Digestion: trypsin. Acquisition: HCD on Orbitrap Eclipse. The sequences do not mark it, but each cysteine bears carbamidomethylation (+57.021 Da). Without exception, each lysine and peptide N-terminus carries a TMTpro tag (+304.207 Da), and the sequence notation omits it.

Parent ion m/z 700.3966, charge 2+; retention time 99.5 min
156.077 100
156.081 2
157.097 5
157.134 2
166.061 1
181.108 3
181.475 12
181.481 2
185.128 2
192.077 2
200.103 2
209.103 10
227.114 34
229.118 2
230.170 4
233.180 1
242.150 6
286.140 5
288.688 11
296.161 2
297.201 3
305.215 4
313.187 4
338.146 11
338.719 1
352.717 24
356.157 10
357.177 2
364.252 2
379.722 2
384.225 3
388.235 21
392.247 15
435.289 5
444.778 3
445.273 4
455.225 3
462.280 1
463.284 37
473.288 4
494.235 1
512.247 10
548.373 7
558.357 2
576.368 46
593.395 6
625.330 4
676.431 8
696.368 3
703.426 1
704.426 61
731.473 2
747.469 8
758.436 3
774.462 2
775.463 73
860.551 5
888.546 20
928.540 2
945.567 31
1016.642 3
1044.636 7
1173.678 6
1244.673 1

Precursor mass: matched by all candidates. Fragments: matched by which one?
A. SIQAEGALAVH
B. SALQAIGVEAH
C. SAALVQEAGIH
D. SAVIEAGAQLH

B = SALQAIGVEAH. A count of matched b and y ions gives 4 for A, 16 for B, 3 for C and 3 for D.

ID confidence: 99%
Interpreted peaks:
y1+: 156.077
b5+: 775.463
b4+: 704.426
b3+: 576.368
b2+: 463.284
y2+: 227.114
b7+: 945.567
b6+: 888.546
b1+: 392.247
y3-H2O+: 338.146
y3+: 356.157
y2-H2O+: 209.103
y5+: 512.247
a4+: 676.431
a5+: 747.469
a3+: 548.373
b8+: 1044.636
b9+: 1173.678
LQ internal: 242.150
GV internal: 157.097
a2+: 435.289
a6+: 860.551
GVE internal: 286.140
y6+: 625.330
ALQ internal: 313.187
intact tag: 305.215
b2-H2O+: 445.273
b5-NH3+: 758.436
y7+: 696.368
y4+: 455.225
ALQA internal: 384.225
a8+: 1016.642
b7-NH3+: 928.540
AL internal: 185.128
AL-CO internal: 157.134
GVEA internal: 357.177
QA internal: 200.103
VE internal: 229.118
a1+: 364.252
b3-H2O+: 558.357
y5-H2O+: 494.235